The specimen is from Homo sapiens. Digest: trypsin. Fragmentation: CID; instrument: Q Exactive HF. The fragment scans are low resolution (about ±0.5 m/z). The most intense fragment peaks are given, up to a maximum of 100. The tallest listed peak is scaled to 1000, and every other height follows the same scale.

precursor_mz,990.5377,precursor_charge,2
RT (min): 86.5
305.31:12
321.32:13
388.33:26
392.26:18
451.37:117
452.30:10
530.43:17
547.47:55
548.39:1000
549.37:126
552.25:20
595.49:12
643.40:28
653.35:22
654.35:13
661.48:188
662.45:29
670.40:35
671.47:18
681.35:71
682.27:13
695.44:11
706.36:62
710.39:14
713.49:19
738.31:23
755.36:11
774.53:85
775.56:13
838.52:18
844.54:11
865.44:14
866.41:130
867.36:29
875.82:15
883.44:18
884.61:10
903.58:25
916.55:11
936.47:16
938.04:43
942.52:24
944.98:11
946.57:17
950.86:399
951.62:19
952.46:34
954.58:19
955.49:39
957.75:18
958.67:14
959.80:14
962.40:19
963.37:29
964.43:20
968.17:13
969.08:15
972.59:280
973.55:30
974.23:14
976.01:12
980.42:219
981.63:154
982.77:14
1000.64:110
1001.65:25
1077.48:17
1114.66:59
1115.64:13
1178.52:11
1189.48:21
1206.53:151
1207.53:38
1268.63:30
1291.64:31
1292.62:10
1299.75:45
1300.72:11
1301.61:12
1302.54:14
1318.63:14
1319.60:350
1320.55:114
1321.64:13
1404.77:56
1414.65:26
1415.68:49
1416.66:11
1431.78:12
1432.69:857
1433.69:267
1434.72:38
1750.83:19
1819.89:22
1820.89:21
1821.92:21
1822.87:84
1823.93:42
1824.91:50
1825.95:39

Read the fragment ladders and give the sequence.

Neutral mass 1979.061 Da (precursor m/z 990.5377, 2+).

Beginning at water plus a proton (19.018), read the y ions from the C-terminus:
y1 451.37: +432.35 = K(+304.21)
y2 548.39: +97.02 = P
y3 661.48: +113.09 = L/I
y4 774.53: +113.05 = L/I
y5 903.58: +129.05 = E
y6 1000.64: +97.06 = P
y7 1114.66: +114.02 = N
y9 1299.75: +185.09 = perhaps A + N, or G + Q (order unknown)
From: last y ion; to: whole peptide (MH+); difference: 680.32 = unidentified residues

The b-ion series, read from the N-terminus, with a start of 1.007 (one proton):
b2 552.25: +551.24 = perhaps C(+57.02) + S, after taking off the terminal +304.21 (order unknown)
b3 681.35: +129.10 = E
b4 738.31: +56.96 = G
b5 866.41: +128.10 = Q
b6 980.42: +114.01 = N
b8 1206.53: +226.11 = perhaps E + P, or L/I + L/I (order unknown)
b9 1319.60: +113.07 = L/I
b10 1432.69: +113.09 = L/I
Last b ion to MH+ minus water: 529.37 = perhaps K(+304.21) + P (order unknown)

Result: [gap 551.24]EGQNPELLPK[TMTpro], incomplete where a mass is shown. L stands for leucine or isoleucine, which have the same mass.

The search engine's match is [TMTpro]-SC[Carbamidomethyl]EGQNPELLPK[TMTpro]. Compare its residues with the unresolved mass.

- [TMTpro]-SC[Carbamidomethyl]: calculated 551.270, observed 551.24
Calculated mass 1979.064 Da; observed 1979.061 Da.

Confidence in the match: 99%
Marked peaks:
ion	m/z
y2	548.39
b10	1432.69
b9	1319.60
b10 isotope	1433.69
b6	980.42
y3	661.48
b8	1206.53
b5	866.41
y2 isotope	549.37
y1	451.37
b9 isotope	1320.55
y6	1000.64
y4	774.53
b3	681.35
y7	1114.66
a10	1404.77
b10-NH3	1415.68
y9	1299.75
b8 isotope	1207.53
a6	952.46
a9	1291.64
y3 isotope	662.45
b5 isotope	867.36
b6-NH3	963.37
y3-H2O	643.40
b10-H2O	1414.65
y6 isotope	1001.65
y5	903.58
b4	738.31
a3	653.35
b8-NH3	1189.48
b2	552.25
b6-NH3 isotope	964.43
y7 isotope	1115.64
b3 isotope	682.27
y4 isotope	775.56
b10-NH3 isotope	1416.66
y9 isotope	1300.72
y1 isotope	452.30